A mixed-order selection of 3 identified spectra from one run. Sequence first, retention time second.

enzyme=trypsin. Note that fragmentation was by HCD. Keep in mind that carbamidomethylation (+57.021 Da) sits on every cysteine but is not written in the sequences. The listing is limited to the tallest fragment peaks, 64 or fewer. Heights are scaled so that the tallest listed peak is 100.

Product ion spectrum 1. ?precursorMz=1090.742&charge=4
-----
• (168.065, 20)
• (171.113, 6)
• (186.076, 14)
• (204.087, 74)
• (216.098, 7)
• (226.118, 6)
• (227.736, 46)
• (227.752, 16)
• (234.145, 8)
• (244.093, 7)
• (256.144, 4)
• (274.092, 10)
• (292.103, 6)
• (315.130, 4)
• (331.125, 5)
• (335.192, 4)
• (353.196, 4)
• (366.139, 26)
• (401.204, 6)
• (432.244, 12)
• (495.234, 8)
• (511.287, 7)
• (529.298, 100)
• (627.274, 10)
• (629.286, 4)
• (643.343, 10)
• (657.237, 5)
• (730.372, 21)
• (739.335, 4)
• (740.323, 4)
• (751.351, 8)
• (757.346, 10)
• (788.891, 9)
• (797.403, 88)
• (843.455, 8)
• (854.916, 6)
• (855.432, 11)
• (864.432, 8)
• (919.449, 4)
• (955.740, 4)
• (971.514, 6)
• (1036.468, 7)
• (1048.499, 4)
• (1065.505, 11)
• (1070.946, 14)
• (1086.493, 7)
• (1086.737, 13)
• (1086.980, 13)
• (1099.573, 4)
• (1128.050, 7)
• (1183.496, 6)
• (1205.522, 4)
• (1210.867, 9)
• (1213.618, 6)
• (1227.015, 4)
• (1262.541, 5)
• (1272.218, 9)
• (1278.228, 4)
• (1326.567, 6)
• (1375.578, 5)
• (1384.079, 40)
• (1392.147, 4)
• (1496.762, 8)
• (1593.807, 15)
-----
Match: GISQDQQPETEAEASHCGTNPQSAQDPPWNQQISNPPTSK [high, 99%]
Fragment annotation:
-----
• (168.065, 20) = ?
• (171.113, 6) = b2
• (186.076, 14) = ?
• (204.087, 74) = ?
• (216.098, 7) = internal SQ
• (226.118, 6) = internal QP
• (227.736, 46) = ?
• (227.752, 16) = ?
• (234.145, 8) = y2
• (244.093, 7) = internal QD
• (256.144, 4) = y5-H2O++
• (274.092, 10) = ?
• (292.103, 6) = ?
• (315.130, 4) = internal AQD
• (331.125, 5) = internal SQD
• (335.192, 4) = y3
• (353.196, 4) = ?
• (366.139, 26) = ?
• (401.204, 6) = ?
• (432.244, 12) = y4
• (495.234, 8) = internal PPWN
• (511.287, 7) = y5-H2O
• (529.298, 100) = y5
• (627.274, 10) = internal PQSAQD
• (629.286, 4) = b6
• (643.343, 10) = y6
• (657.237, 5) = ?
• (730.372, 21) = y7
• (739.335, 4) = b7-H2O
• (740.323, 4) = b7-NH3
• (751.351, 8) = internal PPWNQQ
• (757.346, 10) = b7
• (788.891, 9) = y14-NH3++
• (797.403, 88) = y14++
• (843.455, 8) = y8
• (854.916, 6) = y15++
• (855.432, 11) = ?
• (864.432, 8) = ?
• (919.449, 4) = ?
• (955.740, 4) = ?
• (971.514, 6) = y9
• (1036.468, 7) = ?
• (1048.499, 4) = ?
• (1065.505, 11) = ?
• (1070.946, 14) = b20++
• (1086.493, 7) = parent-NH3++++
• (1086.737, 13) = parent-NH3++++ iso1
• (1086.980, 13) = parent-NH3++++ iso2
• (1099.573, 4) = y10
• (1128.050, 7) = ?
• (1183.496, 6) = b22++
• (1205.522, 4) = ?
• (1210.867, 9) = ?
• (1213.618, 6) = y11
• (1227.015, 4) = b23++
• (1262.541, 5) = b24++
• (1272.218, 9) = ?
• (1278.228, 4) = ?
• (1326.567, 6) = b25++
• (1375.578, 5) = ?
• (1384.079, 40) = b26++
• (1392.147, 4) = ?
• (1496.762, 8) = y13
• (1593.807, 15) = y14
-----
Retention time: 29.6 min

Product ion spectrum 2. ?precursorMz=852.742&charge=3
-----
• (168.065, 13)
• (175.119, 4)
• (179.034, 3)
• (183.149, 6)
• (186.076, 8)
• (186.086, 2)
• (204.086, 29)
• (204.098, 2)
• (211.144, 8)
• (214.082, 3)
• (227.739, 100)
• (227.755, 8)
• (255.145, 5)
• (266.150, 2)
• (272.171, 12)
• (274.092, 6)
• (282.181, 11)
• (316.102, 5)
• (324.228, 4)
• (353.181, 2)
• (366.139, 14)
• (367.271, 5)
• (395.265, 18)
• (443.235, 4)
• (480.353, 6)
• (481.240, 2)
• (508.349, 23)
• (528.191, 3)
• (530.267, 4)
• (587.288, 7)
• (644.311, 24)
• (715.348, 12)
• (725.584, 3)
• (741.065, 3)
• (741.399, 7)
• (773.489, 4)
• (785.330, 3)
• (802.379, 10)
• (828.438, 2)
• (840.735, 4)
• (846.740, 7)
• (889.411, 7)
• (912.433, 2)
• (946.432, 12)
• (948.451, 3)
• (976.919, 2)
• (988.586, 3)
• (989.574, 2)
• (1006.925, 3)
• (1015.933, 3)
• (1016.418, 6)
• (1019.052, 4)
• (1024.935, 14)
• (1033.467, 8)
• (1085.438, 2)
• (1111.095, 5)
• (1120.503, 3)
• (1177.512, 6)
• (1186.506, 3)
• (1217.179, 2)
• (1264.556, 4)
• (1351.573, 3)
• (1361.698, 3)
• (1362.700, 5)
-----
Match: LPLALPPASQGCSSGSSGSSAGGSGNPR [high, 99%]
Fragment annotation:
-----
• (168.065, 13) = ?
• (175.119, 4) = y1
• (179.034, 3) = ?
• (183.149, 6) = a2
• (186.076, 8) = ?
• (186.086, 2) = internal QG
• (204.086, 29) = ?
• (204.098, 2) = ?
• (211.144, 8) = b2
• (214.082, 3) = ?
• (227.739, 100) = ?
• (227.755, 8) = ?
• (255.145, 5) = y2-NH3
• (266.150, 2) = internal PPA
• (272.171, 12) = y2
• (274.092, 6) = ?
• (282.181, 11) = internal PLA
• (316.102, 5) = ?
• (324.228, 4) = b3
• (353.181, 2) = internal PPAS
• (366.139, 14) = ?
• (367.271, 5) = a4
• (395.265, 18) = b4
• (443.235, 4) = y4
• (480.353, 6) = a5
• (481.240, 2) = internal PPASQ
• (508.349, 23) = b5
• (528.191, 3) = ?
• (530.267, 4) = y5
• (587.288, 7) = y6
• (644.311, 24) = y7
• (715.348, 12) = y8
• (725.584, 3) = ?
• (741.065, 3) = ?
• (741.399, 7) = ?
• (773.489, 4) = b8
• (785.330, 3) = ?
• (802.379, 10) = y9
• (828.438, 2) = ?
• (840.735, 4) = ?
• (846.740, 7) = parent-H2O+++
• (889.411, 7) = y10
• (912.433, 2) = ?
• (946.432, 12) = y11
• (948.451, 3) = ?
• (976.919, 2) = ?
• (988.586, 3) = b10
• (989.574, 2) = ?
• (1006.925, 3) = ?
• (1015.933, 3) = y23-H2O++
• (1016.418, 6) = y23-NH3++
• (1019.052, 4) = ?
• (1024.935, 14) = y23++
• (1033.467, 8) = y12
• (1085.438, 2) = ?
• (1111.095, 5) = ?
• (1120.503, 3) = y13
• (1177.512, 6) = y14
• (1186.506, 3) = ?
• (1217.179, 2) = ?
• (1264.556, 4) = y15
• (1351.573, 3) = y16
• (1361.698, 3) = b14-H2O
• (1362.700, 5) = b14-H2O iso1
-----
Retention time: 31.3 min

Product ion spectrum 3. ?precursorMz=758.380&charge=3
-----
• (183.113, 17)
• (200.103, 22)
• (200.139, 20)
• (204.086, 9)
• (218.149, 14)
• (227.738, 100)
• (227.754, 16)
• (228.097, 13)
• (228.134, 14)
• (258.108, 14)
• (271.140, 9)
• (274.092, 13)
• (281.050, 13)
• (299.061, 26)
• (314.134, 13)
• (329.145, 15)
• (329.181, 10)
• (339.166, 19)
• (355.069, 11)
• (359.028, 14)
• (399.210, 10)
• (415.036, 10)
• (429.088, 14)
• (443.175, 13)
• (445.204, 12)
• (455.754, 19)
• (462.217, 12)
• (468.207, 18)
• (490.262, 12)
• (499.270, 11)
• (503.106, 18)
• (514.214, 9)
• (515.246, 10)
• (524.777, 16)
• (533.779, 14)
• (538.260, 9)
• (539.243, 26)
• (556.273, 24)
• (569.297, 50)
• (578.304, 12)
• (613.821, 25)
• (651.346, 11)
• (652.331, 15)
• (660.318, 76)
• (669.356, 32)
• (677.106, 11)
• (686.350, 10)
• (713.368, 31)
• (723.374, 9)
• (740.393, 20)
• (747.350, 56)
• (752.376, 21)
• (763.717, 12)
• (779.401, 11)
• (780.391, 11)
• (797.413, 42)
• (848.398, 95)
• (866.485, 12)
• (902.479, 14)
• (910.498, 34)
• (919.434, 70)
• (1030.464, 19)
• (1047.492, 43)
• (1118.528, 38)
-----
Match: QVQEAIAGISSAAQATSPTDEAK [high, 99%]
Fragment annotation:
-----
• (183.113, 17) = ?
• (200.103, 22) = internal AQ
• (200.139, 20) = a2
• (204.086, 9) = ?
• (218.149, 14) = y2
• (227.738, 100) = ?
• (227.754, 16) = ?
• (228.097, 13) = ?
• (228.134, 14) = b2
• (258.108, 14) = internal QE
• (271.140, 9) = internal AAQ
• (274.092, 13) = ?
• (281.050, 13) = ?
• (299.061, 26) = ?
• (314.134, 13) = internal PTD
• (329.145, 15) = internal QEA
• (329.181, 10) = y3-H2O
• (339.166, 19) = b3-NH3
• (355.069, 11) = ?
• (359.028, 14) = ?
• (399.210, 10) = ?
• (415.036, 10) = ?
• (429.088, 14) = ?
• (443.175, 13) = internal PTDE
• (445.204, 12) = ?
• (455.754, 19) = ?
• (462.217, 12) = y4
• (468.207, 18) = b4-NH3
• (490.262, 12) = ?
• (499.270, 11) = ?
• (503.106, 18) = ?
• (514.214, 9) = internal PTDEA
• (515.246, 10) = y10-H2O++
• (524.777, 16) = ?
• (533.779, 14) = ?
• (538.260, 9) = b5-H2O
• (539.243, 26) = b5-NH3
• (556.273, 24) = b5
• (569.297, 50) = ?
• (578.304, 12) = ?
• (613.821, 25) = ?
• (651.346, 11) = b6-H2O
• (652.331, 15) = b6-NH3
• (660.318, 76) = y6
• (669.356, 32) = b6
• (677.106, 11) = ?
• (686.350, 10) = ?
• (713.368, 31) = ?
• (723.374, 9) = ?
• (740.393, 20) = b7
• (747.350, 56) = y7
• (752.376, 21) = parent-H2O+++
• (763.717, 12) = ?
• (779.401, 11) = b8-H2O
• (780.391, 11) = b8-NH3
• (797.413, 42) = b8
• (848.398, 95) = y8
• (866.485, 12) = ?
• (902.479, 14) = ?
• (910.498, 34) = b9
• (919.434, 70) = y9
• (1030.464, 19) = y10-NH3
• (1047.492, 43) = y10
• (1118.528, 38) = y11
-----
Retention time: 32.0 min